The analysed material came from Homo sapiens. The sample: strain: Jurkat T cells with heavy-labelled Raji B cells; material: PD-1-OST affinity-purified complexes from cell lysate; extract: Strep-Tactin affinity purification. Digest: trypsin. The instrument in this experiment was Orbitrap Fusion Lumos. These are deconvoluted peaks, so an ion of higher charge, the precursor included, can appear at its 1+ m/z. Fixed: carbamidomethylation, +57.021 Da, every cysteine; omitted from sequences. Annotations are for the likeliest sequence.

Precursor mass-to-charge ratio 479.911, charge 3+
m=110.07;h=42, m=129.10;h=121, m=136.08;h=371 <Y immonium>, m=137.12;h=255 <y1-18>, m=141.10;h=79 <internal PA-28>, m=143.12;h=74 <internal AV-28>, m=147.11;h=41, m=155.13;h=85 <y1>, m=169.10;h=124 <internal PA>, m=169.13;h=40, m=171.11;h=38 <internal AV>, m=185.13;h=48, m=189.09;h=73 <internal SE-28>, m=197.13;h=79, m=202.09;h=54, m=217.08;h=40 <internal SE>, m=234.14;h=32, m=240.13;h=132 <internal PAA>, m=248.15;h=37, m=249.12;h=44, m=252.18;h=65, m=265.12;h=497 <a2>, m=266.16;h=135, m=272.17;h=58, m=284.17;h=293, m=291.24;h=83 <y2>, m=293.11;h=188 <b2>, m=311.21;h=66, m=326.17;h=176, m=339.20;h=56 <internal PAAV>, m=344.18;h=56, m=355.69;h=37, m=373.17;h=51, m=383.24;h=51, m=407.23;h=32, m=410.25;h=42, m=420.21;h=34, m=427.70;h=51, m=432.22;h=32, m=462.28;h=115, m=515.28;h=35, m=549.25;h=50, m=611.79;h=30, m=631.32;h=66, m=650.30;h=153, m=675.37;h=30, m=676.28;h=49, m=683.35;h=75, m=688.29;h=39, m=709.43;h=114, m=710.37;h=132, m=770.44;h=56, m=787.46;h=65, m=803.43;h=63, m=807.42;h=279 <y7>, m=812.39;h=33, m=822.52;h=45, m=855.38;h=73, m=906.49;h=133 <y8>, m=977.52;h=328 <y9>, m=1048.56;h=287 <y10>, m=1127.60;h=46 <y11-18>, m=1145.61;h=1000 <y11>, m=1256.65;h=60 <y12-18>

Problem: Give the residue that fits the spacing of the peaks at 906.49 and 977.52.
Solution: Taking the difference yields 71.03, in agreement with alanine (A), residue mass 71.04.

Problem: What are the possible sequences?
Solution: YEPAAVSEQGDK(+8.01)K(+8.01)
Match confidence: confident, 99%
Alternatives: none found